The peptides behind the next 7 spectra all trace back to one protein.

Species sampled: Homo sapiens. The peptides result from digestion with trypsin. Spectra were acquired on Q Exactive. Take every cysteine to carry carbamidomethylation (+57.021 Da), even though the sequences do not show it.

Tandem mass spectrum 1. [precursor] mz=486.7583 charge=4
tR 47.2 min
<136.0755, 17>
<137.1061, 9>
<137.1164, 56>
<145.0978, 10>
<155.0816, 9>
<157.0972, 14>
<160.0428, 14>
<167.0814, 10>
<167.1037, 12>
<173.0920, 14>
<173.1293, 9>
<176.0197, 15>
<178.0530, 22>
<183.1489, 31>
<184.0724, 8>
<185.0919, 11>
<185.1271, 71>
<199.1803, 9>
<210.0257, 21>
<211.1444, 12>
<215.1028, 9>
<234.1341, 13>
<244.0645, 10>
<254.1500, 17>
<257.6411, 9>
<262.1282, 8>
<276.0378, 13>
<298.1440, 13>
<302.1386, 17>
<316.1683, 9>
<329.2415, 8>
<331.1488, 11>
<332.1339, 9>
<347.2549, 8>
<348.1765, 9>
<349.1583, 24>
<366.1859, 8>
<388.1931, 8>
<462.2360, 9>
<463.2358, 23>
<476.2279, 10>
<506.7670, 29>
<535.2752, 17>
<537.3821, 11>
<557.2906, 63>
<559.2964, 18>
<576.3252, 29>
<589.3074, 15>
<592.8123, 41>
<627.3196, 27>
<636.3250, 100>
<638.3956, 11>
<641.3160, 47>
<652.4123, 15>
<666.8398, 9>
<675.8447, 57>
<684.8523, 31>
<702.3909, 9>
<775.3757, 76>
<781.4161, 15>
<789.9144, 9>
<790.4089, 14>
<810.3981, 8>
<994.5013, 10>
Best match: NDK(+8.01)PLPSATAR(+10.01)PNTFMR(+10.01)
Match confidence: 99%
Peak annotations: 636.3250 is y11++; 775.3757 is y6; 185.1271 is y1; 557.2906 is y9++; 675.8447 is y12-H2O++; 592.8123 is y10++; 684.8523 is y12++; 183.1489 is internal PL-CO; 506.7670 is y8++; 576.3252 is b5; 627.3196 is y11-H2O++; 349.1583 is b3-NH3; 463.2358 is b4; 559.2964 is b5-NH3; 790.4089 is y14++ iso1; 157.0972 is internal PS-CO; 173.0920 is internal AT; 211.1444 is internal PL; 185.0919 is internal PS; 145.0978 is internal AT-CO; 167.0814 is internal PS-H2O; 316.1683 is y2; 789.9144 is y14++; 155.0816 is internal AT-H2O; 348.1765 is b3-H2O; 366.1859 is b3; 347.2549 is internal K(+8.01)PL; 388.1931 is y6++

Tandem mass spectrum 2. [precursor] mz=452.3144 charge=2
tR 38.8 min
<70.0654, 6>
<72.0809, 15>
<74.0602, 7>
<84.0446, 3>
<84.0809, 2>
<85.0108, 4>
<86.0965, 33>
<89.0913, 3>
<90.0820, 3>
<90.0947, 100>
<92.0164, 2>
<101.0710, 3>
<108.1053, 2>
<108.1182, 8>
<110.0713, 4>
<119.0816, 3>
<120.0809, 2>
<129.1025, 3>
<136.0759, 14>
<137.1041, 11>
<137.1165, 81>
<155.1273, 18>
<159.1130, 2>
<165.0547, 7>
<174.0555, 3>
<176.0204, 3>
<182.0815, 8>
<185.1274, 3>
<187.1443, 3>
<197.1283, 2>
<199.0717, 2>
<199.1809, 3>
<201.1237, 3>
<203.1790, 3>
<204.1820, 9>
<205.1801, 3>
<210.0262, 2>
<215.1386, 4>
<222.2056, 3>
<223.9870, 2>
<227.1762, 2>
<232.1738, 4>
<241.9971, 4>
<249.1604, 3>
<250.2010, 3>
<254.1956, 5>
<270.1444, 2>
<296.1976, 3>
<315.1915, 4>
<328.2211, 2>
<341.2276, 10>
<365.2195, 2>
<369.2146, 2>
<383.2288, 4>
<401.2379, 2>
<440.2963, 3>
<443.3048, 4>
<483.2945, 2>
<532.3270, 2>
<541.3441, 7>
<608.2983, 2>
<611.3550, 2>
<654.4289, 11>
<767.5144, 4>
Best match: K(+8.01)IITVSVK(+8.01)
Match confidence: 99%
Peak annotations: 137.1165 is y1-H2O; 86.0965 is imm. L/I; 155.1273 is y1; 72.0809 is imm. V; 654.4289 is y6; 341.2276 is y3; 74.0602 is imm. T; 541.3441 is y5; 254.1956 is y2; 767.5144 is y7; 443.3048 is precursor-H2O++; 440.2963 is y4; 222.2056 is a2; 250.2010 is b2; 328.2211 is internal IIT; 401.2379 is internal ITVS

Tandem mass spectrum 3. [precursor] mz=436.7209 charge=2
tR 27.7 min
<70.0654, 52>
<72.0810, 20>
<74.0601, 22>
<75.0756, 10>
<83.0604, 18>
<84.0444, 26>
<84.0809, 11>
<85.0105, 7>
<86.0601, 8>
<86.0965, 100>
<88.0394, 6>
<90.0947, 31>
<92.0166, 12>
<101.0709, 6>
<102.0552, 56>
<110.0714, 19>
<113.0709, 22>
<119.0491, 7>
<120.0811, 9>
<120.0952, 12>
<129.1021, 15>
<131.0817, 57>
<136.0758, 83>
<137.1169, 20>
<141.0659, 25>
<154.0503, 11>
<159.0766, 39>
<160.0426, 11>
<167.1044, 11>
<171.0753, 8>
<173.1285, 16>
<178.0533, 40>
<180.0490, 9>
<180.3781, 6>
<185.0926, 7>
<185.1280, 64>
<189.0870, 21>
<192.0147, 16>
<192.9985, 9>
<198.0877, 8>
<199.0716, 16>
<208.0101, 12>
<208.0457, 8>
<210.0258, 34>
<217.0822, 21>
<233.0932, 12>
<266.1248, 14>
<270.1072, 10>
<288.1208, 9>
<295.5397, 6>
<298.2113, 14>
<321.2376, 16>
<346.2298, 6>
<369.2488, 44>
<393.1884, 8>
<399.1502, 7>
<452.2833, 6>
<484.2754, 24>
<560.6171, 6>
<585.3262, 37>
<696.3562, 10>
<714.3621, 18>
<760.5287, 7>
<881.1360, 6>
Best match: ASETDALR(+10.01)
Match confidence: 99%
Peak annotations: 86.0965 is imm. L/I; 185.1280 is y1; 131.0817 is a2; 102.0552 is imm. E; 369.2488 is y3; 159.0766 is b2; 585.3262 is y5; 84.0444 is imm. E-H2O; 141.0659 is b2-H2O; 484.2754 is y4; 74.0601 is imm. T; 714.3621 is y6; 298.2113 is y2; 696.3562 is y6-H2O; 270.1072 is b3-H2O; 288.1208 is b3; 88.0394 is imm. D

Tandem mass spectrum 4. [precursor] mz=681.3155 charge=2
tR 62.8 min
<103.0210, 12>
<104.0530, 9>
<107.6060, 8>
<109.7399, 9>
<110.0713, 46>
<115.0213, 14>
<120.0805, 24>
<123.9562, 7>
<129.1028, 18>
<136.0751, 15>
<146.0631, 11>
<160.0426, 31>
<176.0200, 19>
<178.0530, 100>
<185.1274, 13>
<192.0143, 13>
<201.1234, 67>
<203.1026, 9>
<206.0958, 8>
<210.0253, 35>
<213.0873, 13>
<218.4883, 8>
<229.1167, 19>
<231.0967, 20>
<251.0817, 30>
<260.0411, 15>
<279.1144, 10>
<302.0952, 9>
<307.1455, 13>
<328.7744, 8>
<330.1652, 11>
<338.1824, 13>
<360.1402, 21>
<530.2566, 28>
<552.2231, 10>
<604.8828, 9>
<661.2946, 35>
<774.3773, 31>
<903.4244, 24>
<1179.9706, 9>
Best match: DITEEIMSGGGSR(+10.01)
Match confidence: 99%
Peak annotations: 201.1234 is a2; 661.2946 is y7; 774.3773 is y8; 530.2566 is y6; 903.4244 is y9; 360.1402 is internal TEE; 229.1167 is b2; 185.1274 is y1; 330.1652 is b3; 104.0530 is imm. M

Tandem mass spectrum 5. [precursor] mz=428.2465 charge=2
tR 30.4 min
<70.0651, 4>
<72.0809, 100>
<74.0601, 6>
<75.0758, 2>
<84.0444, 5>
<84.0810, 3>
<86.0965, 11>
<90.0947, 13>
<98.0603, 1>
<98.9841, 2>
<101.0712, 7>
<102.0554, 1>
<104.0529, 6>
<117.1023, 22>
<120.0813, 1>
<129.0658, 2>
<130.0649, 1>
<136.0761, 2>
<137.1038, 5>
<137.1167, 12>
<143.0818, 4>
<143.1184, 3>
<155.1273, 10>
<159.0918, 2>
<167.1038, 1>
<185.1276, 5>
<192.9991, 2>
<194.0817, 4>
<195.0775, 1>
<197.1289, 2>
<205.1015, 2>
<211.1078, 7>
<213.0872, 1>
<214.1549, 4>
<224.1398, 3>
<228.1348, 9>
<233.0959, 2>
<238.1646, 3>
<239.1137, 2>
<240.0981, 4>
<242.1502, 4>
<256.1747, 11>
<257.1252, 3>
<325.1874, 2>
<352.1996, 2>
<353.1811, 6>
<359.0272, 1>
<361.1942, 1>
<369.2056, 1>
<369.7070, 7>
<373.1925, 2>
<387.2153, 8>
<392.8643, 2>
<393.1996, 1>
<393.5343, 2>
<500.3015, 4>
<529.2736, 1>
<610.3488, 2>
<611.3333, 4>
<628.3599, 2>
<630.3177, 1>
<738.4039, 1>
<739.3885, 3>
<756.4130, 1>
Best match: VQQLMTK(+8.01)
Match confidence: 99%
Peak annotations: 72.0809 is imm. V; 137.1167 is y1-H2O; 256.1747 is y2; 86.0965 is imm. L/I; 155.1273 is y1; 228.1348 is b2; 387.2153 is y3; 369.7070 is y6-H2O++; 101.0712 is imm. Q; 211.1078 is b2-NH3; 74.0601 is imm. T; 104.0529 is imm. M; 84.0444 is imm. Q-NH3; 500.3015 is y4; 242.1502 is internal QL; 214.1549 is internal QL-CO; 611.3333 is y5-NH3; 238.1646 is y2-H2O; 257.1252 is internal QQ; 739.3885 is y6-NH3; 610.3488 is y5-H2O; 628.3599 is y5; 233.0959 is internal MT; 205.1015 is internal MT-CO; 373.1925 is internal QLM; 369.2056 is y3-H2O; 738.4039 is y6-H2O; 756.4130 is y6

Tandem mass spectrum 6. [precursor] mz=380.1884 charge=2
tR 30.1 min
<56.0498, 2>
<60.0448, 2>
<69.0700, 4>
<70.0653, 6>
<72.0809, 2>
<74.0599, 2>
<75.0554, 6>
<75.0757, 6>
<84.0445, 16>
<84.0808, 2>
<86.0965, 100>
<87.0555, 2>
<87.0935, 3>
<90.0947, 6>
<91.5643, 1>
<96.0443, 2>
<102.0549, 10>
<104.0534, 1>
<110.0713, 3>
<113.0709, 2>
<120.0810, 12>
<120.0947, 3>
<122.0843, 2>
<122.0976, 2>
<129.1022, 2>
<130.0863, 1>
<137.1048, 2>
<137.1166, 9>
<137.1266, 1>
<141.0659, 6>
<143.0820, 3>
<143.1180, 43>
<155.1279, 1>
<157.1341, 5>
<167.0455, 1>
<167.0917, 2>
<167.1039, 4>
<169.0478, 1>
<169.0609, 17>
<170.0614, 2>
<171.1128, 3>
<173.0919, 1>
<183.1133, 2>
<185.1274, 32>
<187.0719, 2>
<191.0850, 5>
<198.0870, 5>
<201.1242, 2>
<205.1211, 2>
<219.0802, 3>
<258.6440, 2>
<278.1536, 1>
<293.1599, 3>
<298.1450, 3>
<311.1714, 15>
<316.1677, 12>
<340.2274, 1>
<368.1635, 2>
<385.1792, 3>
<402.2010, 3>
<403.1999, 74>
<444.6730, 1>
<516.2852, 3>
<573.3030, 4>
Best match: EGGISMR(+10.01)
Match confidence: 98%
Peak annotations: 86.0965 is imm. L/I; 403.1999 is y3; 143.1180 is internal GI-CO; 185.1274 is y1; 169.0609 is b2-H2O; 84.0445 is imm. E-H2O; 316.1677 is y2; 102.0549 is a1; 191.0850 is internal SM-CO; 573.3030 is y5; 516.2852 is y4; 219.0802 is internal SM; 171.1128 is internal GI; 201.1242 is internal IS; 60.0448 is imm. S; 187.0719 is b2; 183.1133 is internal IS-H2O; 258.6440 is y4++; 278.1536 is y5-H2O++; 104.0534 is imm. M

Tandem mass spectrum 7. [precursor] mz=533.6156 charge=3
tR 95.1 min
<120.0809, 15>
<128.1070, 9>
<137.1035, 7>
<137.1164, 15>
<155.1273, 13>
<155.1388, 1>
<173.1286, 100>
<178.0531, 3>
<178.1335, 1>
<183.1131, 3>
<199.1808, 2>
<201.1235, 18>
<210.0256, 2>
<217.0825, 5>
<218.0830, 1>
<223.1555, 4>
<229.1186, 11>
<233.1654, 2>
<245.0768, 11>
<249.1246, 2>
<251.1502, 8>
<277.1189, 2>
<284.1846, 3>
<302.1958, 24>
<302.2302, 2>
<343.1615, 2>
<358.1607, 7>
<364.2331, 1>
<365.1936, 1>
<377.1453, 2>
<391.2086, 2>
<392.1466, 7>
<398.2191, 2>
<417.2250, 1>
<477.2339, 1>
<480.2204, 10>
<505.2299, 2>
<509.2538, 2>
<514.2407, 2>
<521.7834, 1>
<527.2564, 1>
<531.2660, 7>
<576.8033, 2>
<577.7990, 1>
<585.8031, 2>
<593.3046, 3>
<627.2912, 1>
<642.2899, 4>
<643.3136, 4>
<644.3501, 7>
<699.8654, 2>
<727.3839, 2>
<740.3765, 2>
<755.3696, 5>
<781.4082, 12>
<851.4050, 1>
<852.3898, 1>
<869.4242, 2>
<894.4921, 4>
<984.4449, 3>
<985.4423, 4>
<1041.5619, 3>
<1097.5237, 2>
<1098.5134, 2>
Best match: SIIDEFLHINDFK(+8.01)
Match confidence: 99%
Peak annotations: 173.1286 is a2; 302.1958 is y2; 201.1235 is b2; 137.1164 is y1-H2O; 120.0809 is imm. F; 155.1273 is y1; 781.4082 is y6; 229.1186 is internal ID; 245.0768 is internal DE; 480.2204 is internal HIND; 251.1502 is internal LH; 644.3501 is y5; 531.2660 is y4; 358.1607 is internal IDE; 392.1466 is internal DEF; 217.0825 is internal DE-CO; 223.1555 is internal LH-CO; 643.3136 is y10++; 894.4921 is y7; 284.1846 is y2-H2O; 1041.5619 is y8; 183.1131 is b2-H2O; 398.2191 is internal FLH; 249.1246 is internal EF-CO; 391.2086 is y6++; 277.1189 is internal EF; 576.8033 is y9-H2O++; 377.1453 is internal NDF; 505.2299 is internal IDEF; 699.8654 is y11++; 343.1615 is internal IND; 514.2407 is y4-NH3; 585.8031 is y9++; 365.1936 is internal HIN; 364.2331 is internal LHI; 417.2250 is y3

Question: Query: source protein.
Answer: Eukaryotic translation initiation factor 4 gamma 3 (EIF4G3, O43432).